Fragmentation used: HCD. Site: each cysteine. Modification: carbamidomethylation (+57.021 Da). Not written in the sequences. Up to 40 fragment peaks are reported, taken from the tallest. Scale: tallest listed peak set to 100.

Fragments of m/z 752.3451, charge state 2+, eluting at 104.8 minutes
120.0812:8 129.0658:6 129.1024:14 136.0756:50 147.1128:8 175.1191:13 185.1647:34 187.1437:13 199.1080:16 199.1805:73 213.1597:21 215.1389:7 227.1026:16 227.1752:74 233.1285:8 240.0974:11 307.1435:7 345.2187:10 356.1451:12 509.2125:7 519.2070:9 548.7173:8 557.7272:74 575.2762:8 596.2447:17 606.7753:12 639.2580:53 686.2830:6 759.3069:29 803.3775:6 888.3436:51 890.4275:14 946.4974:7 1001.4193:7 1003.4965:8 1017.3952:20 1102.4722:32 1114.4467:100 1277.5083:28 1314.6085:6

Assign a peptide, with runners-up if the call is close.
IIYPEEYSSCSR
How sure: 99%

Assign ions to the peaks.
y1 (175.1191); y4 (509.2125); y5 (596.2447); y6 (759.3069); y7 (888.3436); y8 (1017.3952); y9 (1114.4467); y9(2+) (557.7272); y10 (1277.5083); y10(2+) (639.2580); b2 (227.1752); y9-H2O(2+) (548.7173); b7-H2O (890.4275); a2 (199.1805); internal-PE-CO (199.1080); internal-PE (227.1026); internal-PEE (356.1451); internal-YPEE (519.2070); immonium Y (136.0756)

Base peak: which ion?
The ion at m/z 1114.4467 is y9, corresponding to the last 9 residues (PEEYSSCSR), charge 1+.

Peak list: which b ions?
b2.